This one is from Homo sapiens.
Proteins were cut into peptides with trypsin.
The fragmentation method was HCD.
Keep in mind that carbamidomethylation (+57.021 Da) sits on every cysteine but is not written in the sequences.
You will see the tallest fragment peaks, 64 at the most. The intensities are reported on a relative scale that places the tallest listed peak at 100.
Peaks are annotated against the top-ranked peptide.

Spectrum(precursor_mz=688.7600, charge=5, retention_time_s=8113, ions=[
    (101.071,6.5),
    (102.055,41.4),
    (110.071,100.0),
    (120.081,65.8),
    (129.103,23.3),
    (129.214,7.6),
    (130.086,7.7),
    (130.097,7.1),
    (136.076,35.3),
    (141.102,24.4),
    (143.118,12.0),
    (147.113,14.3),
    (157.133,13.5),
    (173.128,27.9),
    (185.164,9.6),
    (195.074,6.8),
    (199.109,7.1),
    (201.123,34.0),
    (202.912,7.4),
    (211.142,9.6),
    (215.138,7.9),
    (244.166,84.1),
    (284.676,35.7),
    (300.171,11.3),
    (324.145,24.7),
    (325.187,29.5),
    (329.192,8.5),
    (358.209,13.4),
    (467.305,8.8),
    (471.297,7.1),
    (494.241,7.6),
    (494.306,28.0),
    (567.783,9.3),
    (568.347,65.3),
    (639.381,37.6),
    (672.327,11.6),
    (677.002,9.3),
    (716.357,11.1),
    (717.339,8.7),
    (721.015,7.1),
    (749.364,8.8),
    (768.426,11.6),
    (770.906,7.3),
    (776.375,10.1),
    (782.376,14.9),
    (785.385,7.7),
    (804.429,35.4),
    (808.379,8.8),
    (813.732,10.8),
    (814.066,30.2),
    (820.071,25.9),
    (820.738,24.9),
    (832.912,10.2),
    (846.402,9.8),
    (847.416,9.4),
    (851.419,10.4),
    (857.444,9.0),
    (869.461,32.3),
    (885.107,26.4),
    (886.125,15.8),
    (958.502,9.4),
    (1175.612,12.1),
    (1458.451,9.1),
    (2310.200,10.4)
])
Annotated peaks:
* 110.071 = immonium H
* 244.166 = y2
* 120.081 = immonium F
* 568.347 = y5
* 102.055 = immonium E
* 639.381 = y6
* 284.676 = y5^2
* 136.076 = immonium Y
* 869.461 = y8
* 325.187 = int(PLN)
* 324.145 = int(WH)
* 129.103 = y1-H2O
* 147.113 = y1
* 358.209 = y3
* 768.426 = y7
* 300.171 = b2
* 857.444 = b21^3
* 808.379 = b6
* 215.138 = int(TL)
* 130.086 = y1-NH3
* 199.109 = int(PT)
* 471.297 = y4
Hits:
- IWHHSFYNELRVAPEEHPTLLTEAPLNPK picked at isotope +1 (probable)
Modifications: none
Formula: C159H236N42O44
Theoretical neutral mass: 3437.7521 Da
Share of listed intensity explained: 54%
Neutral mass: 3438.764 Da (M+1 peak)
Residues the ladder does not order: I1-W2, H3-F6, Y7-L21